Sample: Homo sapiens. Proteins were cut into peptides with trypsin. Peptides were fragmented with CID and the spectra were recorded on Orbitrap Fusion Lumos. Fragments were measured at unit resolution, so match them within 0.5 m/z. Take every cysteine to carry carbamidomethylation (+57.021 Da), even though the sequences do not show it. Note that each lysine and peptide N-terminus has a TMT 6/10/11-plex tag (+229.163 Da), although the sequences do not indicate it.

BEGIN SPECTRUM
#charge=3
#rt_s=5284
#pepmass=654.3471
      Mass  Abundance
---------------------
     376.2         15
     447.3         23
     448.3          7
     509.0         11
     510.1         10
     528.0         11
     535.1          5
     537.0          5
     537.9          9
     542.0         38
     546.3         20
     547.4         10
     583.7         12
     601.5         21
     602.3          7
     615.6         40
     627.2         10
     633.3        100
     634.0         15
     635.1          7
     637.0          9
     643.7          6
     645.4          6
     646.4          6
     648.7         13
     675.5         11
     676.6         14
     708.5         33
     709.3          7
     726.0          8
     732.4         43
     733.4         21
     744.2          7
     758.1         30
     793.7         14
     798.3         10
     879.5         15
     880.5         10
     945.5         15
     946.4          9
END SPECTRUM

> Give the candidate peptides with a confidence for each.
{"EYIYM(+15.99)HFGEVAK": "firm, 99%"}

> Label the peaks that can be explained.
y5 732.4 | b7²⁺ 615.6 | b6²⁺ 542.0 | b9²⁺ 708.5 | b10²⁺ 758.1 | y2 447.3 | y5+i 733.4 | y3 546.3 | b5 945.5 | y1 376.2 | y6 879.5 | precursor-H2O³⁺ 648.7 | y7²⁺ 509.0 | y4 675.5 | y6+i 880.5 | b4 798.3 | y3+i 547.4 | b5+i 946.4 | y2+i 448.3 | b8²⁺ 643.7 | y11³⁺ 535.1

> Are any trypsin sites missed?
Count: 0.